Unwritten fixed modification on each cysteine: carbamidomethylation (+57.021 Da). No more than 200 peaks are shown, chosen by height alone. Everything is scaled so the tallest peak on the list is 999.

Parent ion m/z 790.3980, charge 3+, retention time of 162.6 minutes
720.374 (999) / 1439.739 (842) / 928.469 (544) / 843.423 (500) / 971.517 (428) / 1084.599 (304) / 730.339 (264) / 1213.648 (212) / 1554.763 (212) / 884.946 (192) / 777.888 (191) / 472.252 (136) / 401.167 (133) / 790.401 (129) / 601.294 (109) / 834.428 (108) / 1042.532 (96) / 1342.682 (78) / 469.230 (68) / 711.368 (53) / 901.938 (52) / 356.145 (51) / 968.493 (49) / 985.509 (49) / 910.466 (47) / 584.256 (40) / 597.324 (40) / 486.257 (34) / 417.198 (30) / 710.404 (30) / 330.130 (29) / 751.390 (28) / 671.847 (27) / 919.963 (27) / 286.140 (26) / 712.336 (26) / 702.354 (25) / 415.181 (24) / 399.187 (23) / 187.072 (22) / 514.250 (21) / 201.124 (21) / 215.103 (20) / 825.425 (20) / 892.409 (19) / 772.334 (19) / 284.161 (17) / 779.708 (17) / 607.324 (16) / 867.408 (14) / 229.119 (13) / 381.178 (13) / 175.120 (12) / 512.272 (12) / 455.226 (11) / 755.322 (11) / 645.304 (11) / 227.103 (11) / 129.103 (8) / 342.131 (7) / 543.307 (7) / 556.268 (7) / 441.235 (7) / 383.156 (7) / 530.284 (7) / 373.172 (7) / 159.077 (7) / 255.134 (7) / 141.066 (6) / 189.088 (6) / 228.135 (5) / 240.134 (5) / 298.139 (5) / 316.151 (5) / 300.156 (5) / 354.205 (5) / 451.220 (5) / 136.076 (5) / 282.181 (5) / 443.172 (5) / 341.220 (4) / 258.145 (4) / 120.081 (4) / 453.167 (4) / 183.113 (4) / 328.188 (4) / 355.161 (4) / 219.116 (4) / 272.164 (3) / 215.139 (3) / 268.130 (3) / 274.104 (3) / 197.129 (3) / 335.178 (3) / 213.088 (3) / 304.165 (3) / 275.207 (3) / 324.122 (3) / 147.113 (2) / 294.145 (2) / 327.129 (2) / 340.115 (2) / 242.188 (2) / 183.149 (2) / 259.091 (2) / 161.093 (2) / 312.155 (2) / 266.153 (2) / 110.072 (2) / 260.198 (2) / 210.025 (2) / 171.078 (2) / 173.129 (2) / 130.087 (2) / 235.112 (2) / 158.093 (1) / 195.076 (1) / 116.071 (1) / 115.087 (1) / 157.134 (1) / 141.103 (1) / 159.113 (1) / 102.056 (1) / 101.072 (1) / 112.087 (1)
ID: ADVDISTLDPEELKIEEPAER (prob. 99%)
Modifications: none | Elemental formula: C101H165N25O40 | Calculated monoisotopic mass: 2368.1646 Da | Precursor mass error: +3.2 ppm | Share of listed intensity explained: 88% | Bond coverage: 17 of 20 | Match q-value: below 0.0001
Identified fragments:
720.374 y12++
1439.739 y12
928.469 y16++
843.423 y7
971.517 y8
1084.599 y9
730.339 y6
1213.648 y10
1554.763 y13
884.946 b16++
777.888 y13++
472.252 y4
401.167 b4
790.401 parent+++
834.428 y14++
1042.532 y18++
1342.682 y11
469.230 int(PEEL)
711.368 y12-H2O++
356.145 int(PEE)
597.324 int(PEELK)
486.257 y8++
417.198 int(DIST)
330.130 int(DVD)
671.847 y11++
919.963 y16-NH3++
286.140 b3
187.072 b2
514.250 b5
201.124 int(IS)
215.103 int(DV)
607.324 y10++
229.119 int(DI)
175.120 y1
455.226 y4-NH3
227.103 int(PE)
342.131 int(DPE)
383.156 b4-H2O
373.172 a4
159.077 a2
189.088 int(ST)
298.139 int(EPA)
316.151 int(DIS)
258.145 a3
183.113 int(IS-H2O)
328.188 int(VDI)
215.139 int(TL)
268.130 b3-H2O
197.129 int(TL-H2O)
213.088 int(DP)
304.165 y2
324.122 int(DPE-H2O)
242.188 int(LK)
259.091 int(EE)
161.093 int(ST-CO)
171.078 int(ST-H2O)
173.129 int(IS-CO)
158.093 y1-NH3
102.056 imm. E
112.087 imm. R-NH3

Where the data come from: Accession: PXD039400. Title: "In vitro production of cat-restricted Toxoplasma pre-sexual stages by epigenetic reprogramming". Species listed for the study: Homo sapiens and Toxoplasma gondii RH. Experimental condition: strain: RH AP2XII-1 mAID / AP2XI-2 mAID; material: infected human foreskin fibroblast cells; genotype: AP2XII-1 and AP2XI-2 conditional double knockdown (auxin-inducible degron); treatment: indole-3-acetic acid (AP2 depletion); time: 48 h; medium: DMEM with 10% fetal bovine serum. Digestion protease: trypsin. The peptides were measured on Q Exactive HF.